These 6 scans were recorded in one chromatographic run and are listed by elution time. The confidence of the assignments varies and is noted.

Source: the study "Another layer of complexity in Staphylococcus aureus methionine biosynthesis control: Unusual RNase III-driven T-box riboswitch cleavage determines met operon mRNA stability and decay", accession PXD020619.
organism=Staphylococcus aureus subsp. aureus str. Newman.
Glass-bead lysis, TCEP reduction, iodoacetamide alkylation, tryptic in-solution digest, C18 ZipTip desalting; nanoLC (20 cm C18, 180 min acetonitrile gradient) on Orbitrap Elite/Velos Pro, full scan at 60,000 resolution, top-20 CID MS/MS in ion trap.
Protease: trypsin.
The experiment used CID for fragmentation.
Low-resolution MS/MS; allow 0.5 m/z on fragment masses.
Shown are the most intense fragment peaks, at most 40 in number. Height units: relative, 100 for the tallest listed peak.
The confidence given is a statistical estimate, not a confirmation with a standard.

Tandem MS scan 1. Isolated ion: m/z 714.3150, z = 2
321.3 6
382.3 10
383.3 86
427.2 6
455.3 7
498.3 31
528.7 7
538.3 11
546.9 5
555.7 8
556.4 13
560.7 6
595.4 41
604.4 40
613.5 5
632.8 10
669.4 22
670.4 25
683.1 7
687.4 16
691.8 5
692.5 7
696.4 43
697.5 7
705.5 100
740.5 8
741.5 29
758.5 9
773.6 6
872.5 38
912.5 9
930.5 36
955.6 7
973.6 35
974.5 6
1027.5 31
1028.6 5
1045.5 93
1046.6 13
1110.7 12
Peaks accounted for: 383.3 = y3 +PTR(+10) | 498.3 = y4 +D | 613.5 = y5 +D | 670.4 = y6 +G | 741.5 = y7 +A | 872.5 = y8 +M | 973.6 = y9 +T | 1110.7 = y10 +H | 604.4 = y11(2+) +P | 632.8 = y12(2+) +G | 455.3 = b4 | 556.4 = b5 +T | 687.4 = b6 +M | 758.5 = b7 +A | 930.5 = b9 +GD | 1045.5 = b10 +D | 955.6 = y9-H2O | 546.9 = y10-H2O(2+) | 538.3 = b5-H2O | 669.4 = b6-H2O | 740.5 = b7-H2O | 912.5 = b9-H2O | 1027.5 = b10-H2O | 427.2 = a4 | 595.4 = y5-H2O or y11-H2O(2+) | 705.5 = precursor-H2O(2+) | 974.5 = y9 iso1 | 1028.6 = b10-H2O iso1 | 1046.6 = b10 iso1
Interpretation: YGPHTMAGDDPTR(+10)
Confidence in the match: secure
Backbone bonds with an ion: 10 of 12
Order taken from the database: P11-R13

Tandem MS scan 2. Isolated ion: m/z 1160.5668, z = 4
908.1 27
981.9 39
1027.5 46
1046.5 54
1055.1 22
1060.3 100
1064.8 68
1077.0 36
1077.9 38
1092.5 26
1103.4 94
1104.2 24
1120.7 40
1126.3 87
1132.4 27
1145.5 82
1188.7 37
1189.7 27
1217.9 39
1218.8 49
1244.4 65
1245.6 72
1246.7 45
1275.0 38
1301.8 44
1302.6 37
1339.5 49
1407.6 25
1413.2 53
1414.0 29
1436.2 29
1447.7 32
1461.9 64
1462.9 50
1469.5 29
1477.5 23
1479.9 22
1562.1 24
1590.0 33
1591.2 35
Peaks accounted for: 1188.7 = y10 | 1245.6 = y11 +G | 1447.7 = y13 +TT | 1217.9 = y22(2+) | 1275.0 = y23(2+) +N | 1339.5 = y24(2+) +E | 1461.9 = b12 | 908.1 = b15(2+) +PQQ | 1244.4 = b21(2+) | 1064.8 = b27(3+) | 1301.8 = b34(3+) | 1436.2 = b37(3+) +QQF | 1189.7 = y10 iso1 | 1246.7 = y11 iso1 | 1462.9 = b12 iso1
Interpretation: AKELKEEHGYFEPQQFENPANPEVHELTTGPELLQQFEGK picked at isotope +1
Confidence in the match: uncertain
Alternative assignments: AKELKEEHGYFEPQQFEN(deam)PANPEVHELTTGPELLQQFEGK (outside chance); AKELKEEHGYFEPQQFENPAN(deam)PEVHELTTGPELLQQFEGK (outside chance)

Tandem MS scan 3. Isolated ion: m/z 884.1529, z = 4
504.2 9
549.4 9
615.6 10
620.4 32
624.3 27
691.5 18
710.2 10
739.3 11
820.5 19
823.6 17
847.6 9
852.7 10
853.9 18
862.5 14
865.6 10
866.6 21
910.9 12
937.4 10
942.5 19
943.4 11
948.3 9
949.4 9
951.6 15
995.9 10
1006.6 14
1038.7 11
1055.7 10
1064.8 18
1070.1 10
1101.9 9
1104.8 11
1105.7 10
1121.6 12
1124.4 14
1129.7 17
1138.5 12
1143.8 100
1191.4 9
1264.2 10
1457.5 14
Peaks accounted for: 549.4 = y4 | 620.4 = y5 +A | 691.5 = y6 +A | 1006.6 = y9 +GEE | 739.3 = b6 | 951.6 = b8 +VI | 1064.8 = b9 +L | 1121.6 = b10 +G | 1143.8 = b20(2+) | 1264.2 = b23(2+) +PGS | 1457.5 = b27(2+) | 1070.1 = b19-H2O(2+)
Interpretation: YKDQGFVILGFPC(cam)NQFGGQEPGSGEEAAQNC(cam)K picked at isotope +1
Confidence in the match: probable
Backbone bonds with an ion: 9 of 31
Order taken from the database: Y1-F6, V7-I8, F11-E20, P21-S23, G24-E26, Q29-K32

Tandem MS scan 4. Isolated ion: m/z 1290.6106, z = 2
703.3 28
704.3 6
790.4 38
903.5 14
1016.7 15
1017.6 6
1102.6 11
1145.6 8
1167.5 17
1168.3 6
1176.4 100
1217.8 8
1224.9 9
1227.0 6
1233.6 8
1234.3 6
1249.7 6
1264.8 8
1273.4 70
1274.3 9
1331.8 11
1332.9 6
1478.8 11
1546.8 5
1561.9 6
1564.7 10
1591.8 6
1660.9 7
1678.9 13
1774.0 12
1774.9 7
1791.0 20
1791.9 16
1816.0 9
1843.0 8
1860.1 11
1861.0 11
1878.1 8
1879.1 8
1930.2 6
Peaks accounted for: 703.3 = y6 | 790.4 = y7 +S | 903.5 = y8 +L | 1016.7 = y9 +L | 1145.6 = y10 +E | 1331.8 = y11 +W | 1478.8 = y12 +F | 1591.8 = y13 +L | 1678.9 = y14 +S | 1816.0 = y15 +H | 1176.4 = y21(2+) | 1233.6 = y22(2+) +N(deam) | 1102.6 = b11 | 1249.7 = b12 +F | 1564.7 = b14 +WE | 1791.0 = b16 +LL | 1878.1 = b17 +S | 1217.8 = b22(2+) | 1224.9 = y22-H2O(2+) | 1546.8 = b14-H2O | 1774.0 = b16-NH3 | 1860.1 = b17-H2O | 704.3 = y6 iso1 | 1017.6 = y9 iso1 | 1332.9 = y11 iso1 | 1774.9 = b16-NH3 iso1 | 1791.9 = b16 iso1 | 1861.0 = b17-H2O iso1 | 1879.1 = b17 iso1
Interpretation: NN(deam)GGGHLNHSLFWELLSPNSEEK
Confidence in the match: probable
Alternative assignments: NNGGGHLN(deam)HSLFWELLSPNSEEK (outside chance)
Backbone bonds with an ion: 13 of 22
Order taken from the database: G3-N8, P18-E22

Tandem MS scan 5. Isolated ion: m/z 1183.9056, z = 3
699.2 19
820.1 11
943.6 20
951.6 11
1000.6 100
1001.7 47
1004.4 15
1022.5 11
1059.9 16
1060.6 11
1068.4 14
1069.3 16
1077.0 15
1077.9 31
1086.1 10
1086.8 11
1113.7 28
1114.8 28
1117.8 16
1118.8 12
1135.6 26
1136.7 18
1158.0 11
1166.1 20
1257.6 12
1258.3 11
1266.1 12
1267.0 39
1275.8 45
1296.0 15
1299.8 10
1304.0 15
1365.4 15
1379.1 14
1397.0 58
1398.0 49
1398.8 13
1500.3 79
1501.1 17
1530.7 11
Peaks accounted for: 943.6 = y8 | 1000.6 = y9 +G | 1113.7 = y10 +L | 1299.8 = y11 +W | 1397.0 = y12 +P | 699.2 = y12(2+) | 1086.1 = y20(2+) | 1069.3 = y29(3+) | 951.6 = b8 | 1135.6 = b10 +AI | 1304.0 = b24(2+) | 1001.7 = y9 iso1 | 1136.7 = b10 iso1 | 1398.0 = y12 iso1
Interpretation: EQSNIEHIAIGWQSEGNTGTPWLGPDVQDLTR picked at isotope +1
Confidence in the match: favoured
Alternative assignments: EQSNIEHIAIGWQSEGN(deam)TGTPWLGPDVQDLTR (outside chance)

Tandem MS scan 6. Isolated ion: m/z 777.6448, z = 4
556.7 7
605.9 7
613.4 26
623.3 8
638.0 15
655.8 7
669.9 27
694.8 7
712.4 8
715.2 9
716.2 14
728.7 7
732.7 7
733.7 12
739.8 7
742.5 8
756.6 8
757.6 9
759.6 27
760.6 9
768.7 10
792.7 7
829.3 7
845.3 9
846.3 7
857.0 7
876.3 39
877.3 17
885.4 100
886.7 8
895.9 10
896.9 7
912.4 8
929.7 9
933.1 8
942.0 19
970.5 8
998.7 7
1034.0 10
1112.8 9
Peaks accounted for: 857.0 = y14(2+) | 885.4 = y15(2+) +G | 942.0 = y16(2+) +L | 998.7 = y17(2+) +I | 1034.0 = y18(2+) +A | 1112.8 = b9 | 876.3 = y15-H2O(2+) or y7-NH3
Interpretation: YR(+10)ELQDIIAILGMDELSDEDK(+8)QTVER(+10)
Confidence in the match: probable
Backbone bonds with an ion: 5 of 25
Order taken from the database: Y1-I8, M13-R26